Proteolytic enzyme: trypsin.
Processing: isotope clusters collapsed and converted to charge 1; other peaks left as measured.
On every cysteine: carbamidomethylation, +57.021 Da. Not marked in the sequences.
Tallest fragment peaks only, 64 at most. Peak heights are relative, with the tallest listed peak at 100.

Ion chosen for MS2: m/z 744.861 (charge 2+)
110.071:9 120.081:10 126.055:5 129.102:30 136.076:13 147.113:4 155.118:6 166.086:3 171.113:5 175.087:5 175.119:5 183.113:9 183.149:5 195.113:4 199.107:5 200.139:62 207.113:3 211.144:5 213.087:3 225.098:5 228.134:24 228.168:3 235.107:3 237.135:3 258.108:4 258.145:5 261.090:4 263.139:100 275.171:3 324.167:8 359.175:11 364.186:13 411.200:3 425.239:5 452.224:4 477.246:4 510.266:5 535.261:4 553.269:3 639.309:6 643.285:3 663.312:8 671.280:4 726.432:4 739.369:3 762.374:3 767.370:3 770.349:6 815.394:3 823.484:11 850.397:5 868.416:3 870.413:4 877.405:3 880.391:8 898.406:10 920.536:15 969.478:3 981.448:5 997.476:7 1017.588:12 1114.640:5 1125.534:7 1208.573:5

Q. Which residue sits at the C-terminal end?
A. Phenylalanine (F).

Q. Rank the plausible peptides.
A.
- NLMESVSHVQTPF | very high, 99%

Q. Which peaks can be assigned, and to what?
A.
- y1, 166.086
- y2, 263.139
- y3, 364.186
- b2, 228.134
- b3, 359.175
- b8, 898.406
- b9, 997.476
- b10, 1125.534
- b8-H2O, 880.391
- b11-H2O, 1208.573
- a2, 200.139
- a8, 870.413
- a9, 969.478
- int(TP-CO), 171.113
- int(TP), 199.107
- int(SH), 225.098
- int(HV), 237.135
- int(ME), 261.090
- int(VSH), 324.167
- int(SVSH), 411.200
- int(SHVQ), 452.224
- H immonium, 110.071
- F immonium, 120.081

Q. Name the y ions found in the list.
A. y1, y2 and y3.

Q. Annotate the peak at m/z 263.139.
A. The annotation at m/z 263.139 is y2, which stands for the last 2 residues (PF), charge 1+.

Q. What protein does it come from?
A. Brefeldin A-inhibited guanine nucleotide-exchange protein 1 isoform X1 (LOC118272918, A0A2H1V359, Spodoptera frugiperda), residues 849 to 861 (other genes whose proteins hold it: 2).

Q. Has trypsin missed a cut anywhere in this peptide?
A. The peptide contains none.